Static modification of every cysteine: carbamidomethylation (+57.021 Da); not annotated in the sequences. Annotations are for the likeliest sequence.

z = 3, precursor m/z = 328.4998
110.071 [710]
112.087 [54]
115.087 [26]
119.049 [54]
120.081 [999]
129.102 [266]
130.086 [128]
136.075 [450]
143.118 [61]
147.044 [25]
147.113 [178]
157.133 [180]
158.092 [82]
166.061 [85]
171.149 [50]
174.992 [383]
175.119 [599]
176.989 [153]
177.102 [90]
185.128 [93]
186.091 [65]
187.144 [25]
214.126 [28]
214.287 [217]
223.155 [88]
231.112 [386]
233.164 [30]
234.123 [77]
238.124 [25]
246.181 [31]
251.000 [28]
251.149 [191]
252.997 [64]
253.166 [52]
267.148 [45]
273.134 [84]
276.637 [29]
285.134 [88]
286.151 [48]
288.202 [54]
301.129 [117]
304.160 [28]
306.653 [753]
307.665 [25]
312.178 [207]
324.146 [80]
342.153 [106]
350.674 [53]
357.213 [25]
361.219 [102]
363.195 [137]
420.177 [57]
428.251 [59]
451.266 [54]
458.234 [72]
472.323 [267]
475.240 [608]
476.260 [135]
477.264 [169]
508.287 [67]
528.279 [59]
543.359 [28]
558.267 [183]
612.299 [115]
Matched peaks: y1 at 175.119, y2 at 312.178, y3 at 475.240, y3++ at 238.124, y4 at 612.299, y4++ at 306.653, y5++ at 363.195, y1-NH3 at 158.092, a2 at 231.112, int(LH-CO) at 223.155, int(LH) at 251.149, int(HY-CO) at 273.134, int(HY) at 301.129, imm. H at 110.071, imm. R-NH3 at 112.087, imm. F at 120.081, imm. Y at 136.075
Best hit: [-17.0265]-QFLHYHR 45%; alternatively [-17.0265]-QFIHYHR 45%
Neutral mass: 982.478 Da

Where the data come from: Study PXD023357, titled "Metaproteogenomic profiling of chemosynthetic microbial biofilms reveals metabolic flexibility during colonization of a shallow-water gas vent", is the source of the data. Sample details: organism: microbial mat metagenome (Epsilon- and Gammaproteobacteria); material: filamentous microbial biofilm; setting: shallow-water marine gas vent, about 3 m depth; extract: total protein, Laemmli buffer and urea, in-gel trypsin digest; method: label-free nanoLC-MS/MS, C18, Q Exactive HF, data-dependent acquisition. Protease used: trypsin.